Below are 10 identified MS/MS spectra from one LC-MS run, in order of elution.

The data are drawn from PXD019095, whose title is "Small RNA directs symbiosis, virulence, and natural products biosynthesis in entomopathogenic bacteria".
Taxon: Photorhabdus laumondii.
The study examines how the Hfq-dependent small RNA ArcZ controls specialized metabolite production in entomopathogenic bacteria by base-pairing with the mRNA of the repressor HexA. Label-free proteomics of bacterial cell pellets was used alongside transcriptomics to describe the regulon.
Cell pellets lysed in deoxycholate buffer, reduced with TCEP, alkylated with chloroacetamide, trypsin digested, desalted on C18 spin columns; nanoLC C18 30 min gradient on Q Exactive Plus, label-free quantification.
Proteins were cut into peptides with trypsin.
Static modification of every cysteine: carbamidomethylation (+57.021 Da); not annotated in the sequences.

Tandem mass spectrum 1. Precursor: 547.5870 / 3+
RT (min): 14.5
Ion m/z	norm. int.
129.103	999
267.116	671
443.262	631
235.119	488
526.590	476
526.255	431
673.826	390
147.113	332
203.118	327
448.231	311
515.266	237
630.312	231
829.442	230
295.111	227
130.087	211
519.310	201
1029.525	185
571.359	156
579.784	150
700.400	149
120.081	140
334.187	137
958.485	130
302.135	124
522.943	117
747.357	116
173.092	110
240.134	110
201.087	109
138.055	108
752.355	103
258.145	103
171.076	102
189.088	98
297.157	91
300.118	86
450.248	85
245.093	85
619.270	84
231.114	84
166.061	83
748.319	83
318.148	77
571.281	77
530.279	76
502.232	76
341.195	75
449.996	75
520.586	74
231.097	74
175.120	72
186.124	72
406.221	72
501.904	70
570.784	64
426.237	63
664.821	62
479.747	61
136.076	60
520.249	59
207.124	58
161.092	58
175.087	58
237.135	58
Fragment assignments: imm. F 120.08, y(1)-18 129.10, y(1)-17 130.09, y(1) 147.11, internal ST-28 161.09, internal ST-18 171.08, internal EA-28 173.09, internal ST 189.09, internal EA 201.09, internal TE 231.10, b(2)-64 231.11, y(2)-17 258.15, a(2) 267.12, b(2) 295.11, internal PAQ 297.16, internal TEA 302.14, b(3)-64 318.15, y(7)-18^2+ 406.22, y(4)-17 426.24, y(4) 443.26, y(8)^2+ 479.75, y(9)^2+ 515.27, parent-64^3+ 526.26, parent-64^3+ isotope 526.59, y(10)-18^2+ 570.78, y(10)-18^2+ isotope 571.28, y(5) 571.36, y(10)^2+ 579.78, b(6)-64 619.27, y(11)^2+ 630.31, y(12)-18^2+ 664.82, y(12)^2+ 673.83, y(6) 700.40, y(13)^2+ 747.36, b(7)-64 748.32, y(7) 829.44, y(8) 958.49, y(9) 1029.53
Possible sequences:
1) M[Oxidation]FSTEAEEEKPAQK: 99%
Species: Photorhabdus laumondii

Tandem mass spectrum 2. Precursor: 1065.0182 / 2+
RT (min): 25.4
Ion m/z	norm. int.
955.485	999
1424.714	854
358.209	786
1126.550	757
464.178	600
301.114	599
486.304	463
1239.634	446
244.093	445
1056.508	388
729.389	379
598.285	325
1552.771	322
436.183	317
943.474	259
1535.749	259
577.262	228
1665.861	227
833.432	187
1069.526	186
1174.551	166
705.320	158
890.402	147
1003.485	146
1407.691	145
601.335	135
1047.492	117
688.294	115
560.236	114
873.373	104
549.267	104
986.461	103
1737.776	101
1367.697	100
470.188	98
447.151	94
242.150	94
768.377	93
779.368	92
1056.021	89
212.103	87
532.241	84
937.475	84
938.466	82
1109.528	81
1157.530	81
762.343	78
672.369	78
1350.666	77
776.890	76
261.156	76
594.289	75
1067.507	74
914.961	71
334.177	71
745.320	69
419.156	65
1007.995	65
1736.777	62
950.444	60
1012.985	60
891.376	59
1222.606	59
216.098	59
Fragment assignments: internal NP 212.10, a(2) 216.10, internal LQ 242.15, b(2) 244.09, y(2) 261.16, b(3) 301.11, internal GYL 334.18, y(3) 358.21, a(4) 436.18, b(4)-17 447.15, b(4) 464.18, internal PEGAD 470.19, y(4) 486.30, a(5) 549.27, b(5)-17 560.24, b(5) 577.26, internal PEGADK 598.29, y(5) 601.34, y(6) 672.37, b(6)-17 688.29, b(6) 705.32, y(7) 729.39, b(7)-17 745.32, b(7) 762.34, y(15)-17^2+ 768.38, y(15)^2+ 776.89, y(16)^2+ 833.43, b(8)-17 873.37, b(8) 890.40, y(17)^2+ 914.96, y(9)-18 937.48, y(9)-17 938.47, y(18)^2+ 943.47, y(9) 955.49, b(9)-17 986.46, b(9) 1003.49, y(19)^2+ 1008.00, parent-18^2+ 1056.02, parent-17^2+ 1056.51, y(10) 1069.53, y(11)-17 1109.53, y(11) 1126.55, b(11)-17 1157.53, b(11) 1174.55, y(12)-17 1222.61, y(12) 1239.63, y(13)-17 1350.67, y(13) 1367.70, y(14)-17 1407.69, y(14) 1424.71, y(15)-17 1535.75, y(15) 1552.77, y(16) 1665.86
Possible sequences:
1) NEGYLQGQLGNPEGADKPNK: 99%
Species: Photorhabdus laumondii

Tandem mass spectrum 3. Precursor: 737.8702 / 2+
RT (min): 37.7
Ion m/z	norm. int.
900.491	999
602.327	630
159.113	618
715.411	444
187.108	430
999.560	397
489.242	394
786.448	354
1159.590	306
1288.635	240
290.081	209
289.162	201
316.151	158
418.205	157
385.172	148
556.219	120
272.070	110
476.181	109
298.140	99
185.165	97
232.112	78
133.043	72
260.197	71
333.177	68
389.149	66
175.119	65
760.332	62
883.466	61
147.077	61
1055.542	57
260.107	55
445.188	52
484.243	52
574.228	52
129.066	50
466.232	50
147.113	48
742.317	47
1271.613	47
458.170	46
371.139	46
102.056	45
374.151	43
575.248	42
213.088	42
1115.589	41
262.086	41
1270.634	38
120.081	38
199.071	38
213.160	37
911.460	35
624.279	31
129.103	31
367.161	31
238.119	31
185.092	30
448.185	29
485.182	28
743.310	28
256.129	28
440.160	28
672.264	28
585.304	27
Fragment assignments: imm. E 102.06, imm. C(cam) 133.04, a(2) 159.11, y(1) 175.12, b(2) 187.11, internal CV-28 232.11, internal CV 260.11, internal EC-28 262.09, internal EC-18 272.07, y(2) 289.16, internal EC 290.08, b(3)-18 298.14, b(3) 316.15, internal VEC-18 371.14, internal CVN 374.15, internal VEC 389.15, y(3) 418.21, internal CVNA 445.19, a(4) 448.19, b(4)-18 458.17, b(4) 476.18, y(4) 489.24, b(5) 575.25, y(5)-17 585.30, y(5) 602.33, b(6)-17 672.26, y(6) 715.41, b(7)-18 742.32, b(7)-17 743.31, b(7) 760.33, y(7) 786.45, y(8)-17 883.47, y(8) 900.49, y(9) 999.56, y(10) 1159.59, y(11)-18 1270.63, y(11)-17 1271.61, y(11) 1288.64
Possible sequences:
1) SVECVNAILAENR: 99%
Species: Photorhabdus laumondii

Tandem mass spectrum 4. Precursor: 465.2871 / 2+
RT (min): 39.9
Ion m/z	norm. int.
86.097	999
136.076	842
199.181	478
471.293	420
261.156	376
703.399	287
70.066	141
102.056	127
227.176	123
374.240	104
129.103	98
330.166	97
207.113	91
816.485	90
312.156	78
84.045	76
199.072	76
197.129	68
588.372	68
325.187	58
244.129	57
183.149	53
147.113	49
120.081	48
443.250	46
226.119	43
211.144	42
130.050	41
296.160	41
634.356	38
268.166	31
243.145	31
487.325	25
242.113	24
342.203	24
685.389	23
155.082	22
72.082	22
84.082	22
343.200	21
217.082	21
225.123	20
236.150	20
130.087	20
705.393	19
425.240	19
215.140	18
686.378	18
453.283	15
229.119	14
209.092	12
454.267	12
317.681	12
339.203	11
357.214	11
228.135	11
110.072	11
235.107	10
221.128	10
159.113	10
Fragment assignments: imm. K-17 84.08, imm. L/I 86.10, y(1)-18 129.10, y(1)-17 130.09, y(1) 147.11, internal TL-18 197.13, internal DT-18 199.07, a(2) 199.18, internal TL 215.14, internal DT 217.08, b(2) 227.18, internal LN 228.14, internal LD 229.12, y(2)-18 243.15, y(2)-17 244.13, y(2) 261.16, internal LDT-18 312.16, internal LDT 330.17, b(3) 342.20, y(6)-18^2+ 343.20, y(3)-17 357.21, y(3) 374.24, b(4)-18 425.24, b(4) 443.25, y(4) 487.33, y(5) 588.37, y(6)-18 685.39, y(6)-17 686.38, y(6) 703.40, y(7) 816.49
Possible sequences:
1) LLDTLLNK: 99%
Species: Photorhabdus laumondii

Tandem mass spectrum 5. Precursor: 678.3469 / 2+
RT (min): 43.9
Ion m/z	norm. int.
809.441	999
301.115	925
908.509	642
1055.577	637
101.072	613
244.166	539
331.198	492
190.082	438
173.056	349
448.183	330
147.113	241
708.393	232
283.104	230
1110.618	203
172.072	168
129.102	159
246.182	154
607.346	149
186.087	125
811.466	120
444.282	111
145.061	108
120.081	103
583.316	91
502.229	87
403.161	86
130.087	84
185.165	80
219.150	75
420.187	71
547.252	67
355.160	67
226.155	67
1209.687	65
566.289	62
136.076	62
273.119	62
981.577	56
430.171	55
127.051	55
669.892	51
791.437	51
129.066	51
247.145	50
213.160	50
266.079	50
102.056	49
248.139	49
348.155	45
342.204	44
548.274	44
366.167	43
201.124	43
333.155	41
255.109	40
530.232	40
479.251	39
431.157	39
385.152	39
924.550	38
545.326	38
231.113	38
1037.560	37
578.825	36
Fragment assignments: imm. Q 101.07, imm. F 120.08, y(1)-18 129.10, y(1)-17 130.09, imm. Y 136.08, a(2) 145.06, y(1) 147.11, b(2) 173.06, internal GQ 186.09, internal VT 201.12, internal FV-28 219.15, y(2)-18 226.16, y(2) 244.17, internal FV 247.15, a(3) 273.12, b(3)-18 283.10, b(3) 301.12, y(3) 331.20, internal GQF 333.16, internal TTY-18 348.16, internal TTY 366.17, a(4) 420.19, b(4)-18 430.17, b(4)-17 431.16, y(4) 444.28, b(4) 448.18, internal TTYL 479.25, b(5) 547.25, y(10)-18^2+ 583.32, y(5) 607.35, y(6) 708.39, y(7)-18 791.44, y(7) 809.44, y(8) 908.51, y(9)-18 1037.56, y(9) 1055.58
Possible sequences:
1) DGQFVTTYLSPK: 99%
Species: Photorhabdus laumondii

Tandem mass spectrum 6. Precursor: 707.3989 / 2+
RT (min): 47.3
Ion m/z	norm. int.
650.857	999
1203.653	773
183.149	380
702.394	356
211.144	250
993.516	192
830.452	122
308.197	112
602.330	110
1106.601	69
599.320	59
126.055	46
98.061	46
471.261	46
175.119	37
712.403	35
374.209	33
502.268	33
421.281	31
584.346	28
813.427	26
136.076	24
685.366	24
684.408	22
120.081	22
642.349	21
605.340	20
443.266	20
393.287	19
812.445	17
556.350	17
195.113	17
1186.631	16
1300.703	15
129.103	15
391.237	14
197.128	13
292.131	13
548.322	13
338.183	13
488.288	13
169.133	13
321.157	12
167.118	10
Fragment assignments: imm. Y 136.08, internal PP-28 167.12, y(1) 175.12, a(2) 183.15, internal PP 195.11, b(2) 211.14, internal YQ 292.13, b(3) 308.20, y(2)-17 321.16, y(2) 338.18, internal PLY 374.21, a(4) 393.29, b(4) 421.28, internal PPLY 471.26, internal PLYQ 502.27, y(4) 548.32, a(5) 556.35, b(5) 584.35, internal PPLYQ 599.32, y(10)^2+ 602.33, y(5) 605.34, y(11)-17^2+ 642.35, y(11)^2+ 650.86, a(6) 684.41, y(6)-17 685.37, y(6) 702.39, b(6) 712.40, y(7)-17 813.43, y(7) 830.45, y(8) 993.52, y(9) 1106.60, y(10)-17 1186.63, y(10) 1203.65, y(11) 1300.70
Possible sequences:
1) LPPLYQPGPIYR: 99%
Species: Photorhabdus laumondii

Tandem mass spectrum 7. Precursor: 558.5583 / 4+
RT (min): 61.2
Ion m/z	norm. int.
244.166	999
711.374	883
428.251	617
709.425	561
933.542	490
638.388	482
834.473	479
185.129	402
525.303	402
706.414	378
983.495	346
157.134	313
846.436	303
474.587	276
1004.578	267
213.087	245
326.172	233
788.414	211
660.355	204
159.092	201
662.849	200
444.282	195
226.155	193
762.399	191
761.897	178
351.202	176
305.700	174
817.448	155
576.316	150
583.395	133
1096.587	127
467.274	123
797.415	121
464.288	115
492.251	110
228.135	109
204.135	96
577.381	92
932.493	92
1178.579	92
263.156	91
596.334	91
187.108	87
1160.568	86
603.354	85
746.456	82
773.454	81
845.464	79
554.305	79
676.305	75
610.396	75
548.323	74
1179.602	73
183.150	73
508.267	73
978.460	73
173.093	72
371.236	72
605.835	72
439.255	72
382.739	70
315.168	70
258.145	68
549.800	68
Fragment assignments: imm. W 159.09, internal AT 173.09, internal PD 213.09, y(2)-18 226.16, y(2) 244.17, b(2) 258.15, b(5)^2+ 263.16, internal PDI 326.17, b(4) 428.25, internal PDIL 439.26, y(4) 444.28, y(12)^3+ 474.59, y(8)^2+ 492.25, y(13)^3+ 508.27, b(5) 525.30, parent-17^4+ 554.31, internal PDILH 576.32, y(10)-18^2+ 596.33, a(6) 610.40, b(6) 638.39, y(6) 660.36, y(11)^2+ 662.85, b(7) 709.43, y(12)^2+ 711.37, y(13)^2+ 761.90, internal PDILHW 762.40, y(14)-18^2+ 788.41, y(14)^2+ 797.42, y(7) 846.44, y(8) 983.50, y(9) 1096.59
Possible sequences:
1) KEIGPIATPDILHWTDSLPK: 99%
Species: Photorhabdus laumondii
Probably co-isolated: LAVQELLFGK/2 at m/z 559.34, with b(2) 185.13, y(2) 204.14, y(3) 351.20, y(4) 464.29, y(6) 706.41, y(7) 834.47, y(8) 933.54, y(9) 1004.58

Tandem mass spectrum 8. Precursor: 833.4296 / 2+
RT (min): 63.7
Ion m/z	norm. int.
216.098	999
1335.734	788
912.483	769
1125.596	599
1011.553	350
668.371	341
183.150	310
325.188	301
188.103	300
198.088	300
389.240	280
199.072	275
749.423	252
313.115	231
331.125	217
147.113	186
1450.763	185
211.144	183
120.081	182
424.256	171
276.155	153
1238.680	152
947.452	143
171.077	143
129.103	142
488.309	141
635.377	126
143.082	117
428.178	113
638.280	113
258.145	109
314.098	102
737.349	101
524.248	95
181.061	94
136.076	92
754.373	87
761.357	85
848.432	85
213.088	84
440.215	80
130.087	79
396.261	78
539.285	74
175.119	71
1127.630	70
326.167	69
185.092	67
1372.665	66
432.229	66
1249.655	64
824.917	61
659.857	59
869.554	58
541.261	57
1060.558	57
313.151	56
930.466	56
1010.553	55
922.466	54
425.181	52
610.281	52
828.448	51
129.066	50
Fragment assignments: imm. F 120.08, y(1)-18 129.10, y(1)-17 130.09, imm. Y 136.08, y(1) 147.11, internal PL-28 183.15, internal DP-28 185.09, a(2) 188.10, b(2)-18 198.09, b(2)-17 199.07, internal PL 211.14, internal DP 213.09, b(2) 216.10, y(2)-18 258.15, y(2) 276.16, b(3)-18 313.12, b(3)-17 314.10, internal PLN 325.19, internal DPL 326.17, b(3) 331.13, y(3) 389.24, internal PLNV 424.26, internal YNF 425.18, b(4) 428.18, internal DPLN 440.22, y(4) 488.31, internal VYNF 524.25, b(5) 541.26, y(5) 635.38, b(6)-17 638.28, y(11)-17^2+ 659.86, y(11)^2+ 668.37, b(7)-17 737.35, y(6) 749.42, b(7) 754.37, parent-17^2+ 824.92, y(7) 912.48, y(8) 1011.55, y(9) 1125.60, y(10) 1238.68, y(11) 1335.73, y(12) 1450.76
Possible sequences:
1) NTDPLNVYNFVLEK: 99%
Species: Photorhabdus laumondii
Probably co-isolated: KLSIGDDVISVPSQIWSQNPMGK/3 at m/z 833.77, with y(4) 432.23, y(7) 761.36, b(8) 828.45, y(8) 947.45, b(11) 1127.63, y(12) 1372.67

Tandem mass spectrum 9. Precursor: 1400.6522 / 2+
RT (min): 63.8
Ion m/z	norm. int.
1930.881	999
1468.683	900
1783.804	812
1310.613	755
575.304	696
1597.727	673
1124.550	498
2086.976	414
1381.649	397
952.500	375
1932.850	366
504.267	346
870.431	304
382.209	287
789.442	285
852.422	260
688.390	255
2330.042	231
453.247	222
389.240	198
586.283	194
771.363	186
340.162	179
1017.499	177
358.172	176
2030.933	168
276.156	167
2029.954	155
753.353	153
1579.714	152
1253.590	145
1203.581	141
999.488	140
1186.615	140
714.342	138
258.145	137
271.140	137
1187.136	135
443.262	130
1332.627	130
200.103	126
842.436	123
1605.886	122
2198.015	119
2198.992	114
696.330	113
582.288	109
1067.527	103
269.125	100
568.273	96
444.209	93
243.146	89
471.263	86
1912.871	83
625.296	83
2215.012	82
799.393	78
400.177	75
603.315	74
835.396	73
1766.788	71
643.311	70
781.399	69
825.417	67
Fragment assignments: b(3) 200.10, a(4) 243.15, y(2)-18 258.15, b(4) 271.14, y(2) 276.16, b(5)-18 340.16, b(5) 358.17, y(3) 389.24, internal DQGV 400.18, internal SIDQ 444.21, b(6)-18 453.25, y(4) 504.27, b(7)-18 568.27, y(5) 575.30, b(7) 586.28, y(6) 688.39, b(8)-18 696.33, b(8) 714.34, b(9)-18 753.35, b(9) 771.36, y(7) 789.44, a(10) 842.44, b(10)-18 852.42, b(10) 870.43, y(8) 952.50, b(11)-18 999.49, b(11) 1017.50, y(9) 1067.53, y(10) 1124.55, b(12) 1203.58, y(11) 1253.59, y(12) 1310.61, b(13) 1332.63, y(13) 1381.65, y(14) 1468.68, y(15)-18 1579.71, y(15) 1597.73, y(16)-17 1766.79, y(16) 1783.80, y(17)-18 1912.87, y(17) 1930.88, y(18) 2029.95, y(18) isotope 2030.93, y(19) 2086.98, y(20) 2215.01, y(21) 2330.04
Possible sequences:
1) AAGASIDQGVFWESAGEGDYTIADIEK: 99%
Species: Photorhabdus laumondii

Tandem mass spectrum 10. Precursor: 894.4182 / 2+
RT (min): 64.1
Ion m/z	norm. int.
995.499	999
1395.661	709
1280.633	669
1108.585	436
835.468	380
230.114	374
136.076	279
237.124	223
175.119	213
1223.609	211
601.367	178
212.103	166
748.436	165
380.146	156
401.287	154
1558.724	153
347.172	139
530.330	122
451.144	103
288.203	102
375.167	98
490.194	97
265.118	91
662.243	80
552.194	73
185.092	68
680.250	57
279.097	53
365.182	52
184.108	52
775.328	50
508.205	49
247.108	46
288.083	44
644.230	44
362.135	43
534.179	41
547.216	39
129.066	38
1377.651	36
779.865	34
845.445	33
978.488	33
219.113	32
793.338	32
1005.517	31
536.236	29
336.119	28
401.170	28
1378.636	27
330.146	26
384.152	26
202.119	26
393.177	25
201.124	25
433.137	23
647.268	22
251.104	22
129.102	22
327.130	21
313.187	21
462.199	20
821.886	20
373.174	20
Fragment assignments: b(2) 129.07, imm. Y 136.08, y(1) 175.12, a(3) 202.12, b(3)-18 212.10, internal FA 219.11, b(3) 230.11, internal TY-28 237.12, internal TY-18 247.11, internal YD-28 251.10, internal TY 265.12, internal YD 279.10, internal DGD 288.08, y(2) 288.20, internal YDG 336.12, internal TYD-18 362.14, a(4) 365.18, b(4)-18 375.17, internal TYD 380.15, b(4) 393.18, internal DGDI 401.17, y(3) 401.29, internal YDGD 451.14, b(5)-18 490.19, b(5) 508.21, y(4) 530.33, b(6)-18 547.22, y(5) 601.37, b(7)-18 662.24, b(7) 680.25, y(6) 748.44, b(8)-18 775.33, y(13)^2+ 779.87, b(8) 793.34, y(7) 835.47, y(8) 995.50, y(9) 1108.59, y(10) 1223.61, y(11) 1280.63, y(12)-18 1377.65, y(12)-17 1378.64, y(12) 1395.66, y(13) 1558.72
Possible sequences:
1) GATYDGDICSFAELIR: 99%
Species: Photorhabdus laumondii